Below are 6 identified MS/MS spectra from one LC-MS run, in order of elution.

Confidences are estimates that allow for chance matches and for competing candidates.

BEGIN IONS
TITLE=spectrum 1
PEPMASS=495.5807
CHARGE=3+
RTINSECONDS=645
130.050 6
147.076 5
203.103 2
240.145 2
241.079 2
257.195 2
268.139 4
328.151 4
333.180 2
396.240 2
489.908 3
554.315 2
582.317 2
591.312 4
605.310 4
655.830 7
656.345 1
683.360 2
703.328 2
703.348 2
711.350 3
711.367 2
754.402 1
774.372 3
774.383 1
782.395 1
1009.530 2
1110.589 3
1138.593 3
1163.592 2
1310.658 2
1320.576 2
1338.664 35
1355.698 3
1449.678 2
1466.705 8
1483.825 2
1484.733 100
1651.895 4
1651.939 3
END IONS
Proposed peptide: (-17.03)-QRKWEAAREAEQ 99%
Peaks accounted for: y1 at 147.076 | y6 at 703.328 | y7 at 774.372 | b2 at 268.139 | b3 at 396.240 | b4 at 582.317 | b5 at 711.350 | b6 at 782.395 | b8 at 1009.530 | b9 at 1138.593 | b10^2+ at 605.310 | b11 at 1338.664 | y1-17 at 130.050 | y11-18 at 1355.698 | a2 at 240.145 | a4 at 554.315 | a5 at 683.360 | a6 at 754.402 | a9 at 1110.589 | a11 at 1310.658 | parent-17^3+ at 489.908 | parent at 1484.733

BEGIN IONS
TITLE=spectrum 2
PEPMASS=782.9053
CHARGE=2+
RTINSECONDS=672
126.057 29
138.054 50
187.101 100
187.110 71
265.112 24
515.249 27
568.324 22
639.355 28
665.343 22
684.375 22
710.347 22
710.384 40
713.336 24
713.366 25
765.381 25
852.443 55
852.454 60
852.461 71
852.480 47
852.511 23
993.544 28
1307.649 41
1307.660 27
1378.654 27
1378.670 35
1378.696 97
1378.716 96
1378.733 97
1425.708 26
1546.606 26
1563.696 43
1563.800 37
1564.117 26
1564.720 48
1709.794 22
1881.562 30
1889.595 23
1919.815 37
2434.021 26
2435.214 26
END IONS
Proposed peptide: APKAAEAAAAPAESAAPA 90%
Peaks accounted for: y2 at 187.110 | y8 at 713.336 | b6 at 568.324 | b7 at 639.355 | b8 at 710.384 | b10 at 852.454 | b15 at 1307.660 | b16 at 1378.696

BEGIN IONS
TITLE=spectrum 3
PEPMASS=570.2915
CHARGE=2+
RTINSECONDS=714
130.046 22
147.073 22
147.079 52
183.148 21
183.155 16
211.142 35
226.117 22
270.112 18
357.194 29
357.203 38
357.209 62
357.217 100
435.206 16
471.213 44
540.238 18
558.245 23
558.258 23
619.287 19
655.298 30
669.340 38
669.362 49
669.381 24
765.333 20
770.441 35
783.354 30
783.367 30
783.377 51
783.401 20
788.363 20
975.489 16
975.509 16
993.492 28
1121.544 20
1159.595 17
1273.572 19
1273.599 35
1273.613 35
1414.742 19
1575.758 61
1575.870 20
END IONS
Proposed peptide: GAPTGSSPQPLQ 95%
Peaks accounted for: y1 at 147.079 | y3 at 357.217 | y6 at 669.362 | b3 at 226.117 | b6 at 471.213 | b7 at 558.258 | b8 at 655.298 | b9 at 783.367 | b11 at 993.492 | y1-17 at 130.046 | b7-18 at 540.238 | b9-18 at 765.333 | b11-18 at 975.489

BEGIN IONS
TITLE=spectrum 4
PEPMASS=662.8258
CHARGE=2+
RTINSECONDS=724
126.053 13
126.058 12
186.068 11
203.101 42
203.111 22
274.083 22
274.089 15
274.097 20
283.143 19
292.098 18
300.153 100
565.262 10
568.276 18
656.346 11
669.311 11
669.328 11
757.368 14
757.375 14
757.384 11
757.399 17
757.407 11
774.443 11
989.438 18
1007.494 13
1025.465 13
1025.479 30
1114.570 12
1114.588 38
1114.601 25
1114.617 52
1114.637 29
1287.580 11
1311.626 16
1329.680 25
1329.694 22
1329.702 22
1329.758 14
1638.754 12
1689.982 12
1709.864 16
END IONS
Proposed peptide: GEPGAGVTPASTPPS 90%
Peaks accounted for: y2 at 203.101 | y3 at 300.153 | y7 at 656.346 | y8 at 757.375 | b7 at 568.276 | b8 at 669.328 | b12 at 1025.479 | b12-18 at 1007.494 | internal PGAG at 283.143

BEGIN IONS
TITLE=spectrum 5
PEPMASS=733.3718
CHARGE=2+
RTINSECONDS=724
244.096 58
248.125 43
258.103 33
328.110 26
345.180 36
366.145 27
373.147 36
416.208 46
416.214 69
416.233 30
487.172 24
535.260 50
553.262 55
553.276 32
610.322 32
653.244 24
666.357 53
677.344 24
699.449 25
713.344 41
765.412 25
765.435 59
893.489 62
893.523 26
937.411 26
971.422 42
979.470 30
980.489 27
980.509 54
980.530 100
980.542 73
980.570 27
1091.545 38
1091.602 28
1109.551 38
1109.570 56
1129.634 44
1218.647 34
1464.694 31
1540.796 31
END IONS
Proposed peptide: LDQESGAVIHPATQ 99%
Peaks accounted for: y2 at 248.125 | y4 at 416.214 | y5 at 553.276 | y6 at 666.357 | y7 at 765.435 | y9 at 893.489 | y10 at 980.509 | y11 at 1109.551 | y5-18 at 535.260 | y11-18 at 1091.545 | y12-18^2+ at 610.322

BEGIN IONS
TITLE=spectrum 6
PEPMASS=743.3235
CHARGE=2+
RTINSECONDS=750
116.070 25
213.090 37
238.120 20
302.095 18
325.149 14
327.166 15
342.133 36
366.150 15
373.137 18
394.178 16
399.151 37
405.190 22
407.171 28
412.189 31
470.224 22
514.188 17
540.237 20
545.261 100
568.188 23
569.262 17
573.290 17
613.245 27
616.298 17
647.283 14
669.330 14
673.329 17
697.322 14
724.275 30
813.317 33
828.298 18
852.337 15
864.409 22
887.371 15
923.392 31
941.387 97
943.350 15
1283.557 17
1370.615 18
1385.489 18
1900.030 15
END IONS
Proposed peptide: EDPDEGVAGAPTGSSP 90%
Peaks accounted for: y1 at 116.070 | y6 at 545.261 | y7 at 616.298 | y8 at 673.329 | b3 at 342.133 | b8 at 813.317 | b10 at 941.387 | b14 at 1283.557 | b15 at 1370.615 | b5-18 at 568.188 | b7-18 at 724.275 | b9-18 at 852.337 | b10-18 at 923.392 | internal DP at 213.090 | internal GAPT at 327.166 | internal PDEG at 399.151 | internal PDEGVA at 569.262

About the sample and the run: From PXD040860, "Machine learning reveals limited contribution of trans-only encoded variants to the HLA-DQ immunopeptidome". In terms of species, the sample is from Homo sapiens. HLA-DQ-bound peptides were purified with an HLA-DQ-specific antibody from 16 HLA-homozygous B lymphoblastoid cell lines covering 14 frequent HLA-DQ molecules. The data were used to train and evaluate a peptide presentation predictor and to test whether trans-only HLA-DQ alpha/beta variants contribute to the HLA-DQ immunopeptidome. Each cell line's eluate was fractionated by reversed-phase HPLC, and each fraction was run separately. Digestion protocol: none (no protease). The spectra were recorded on TripleTOF 5600.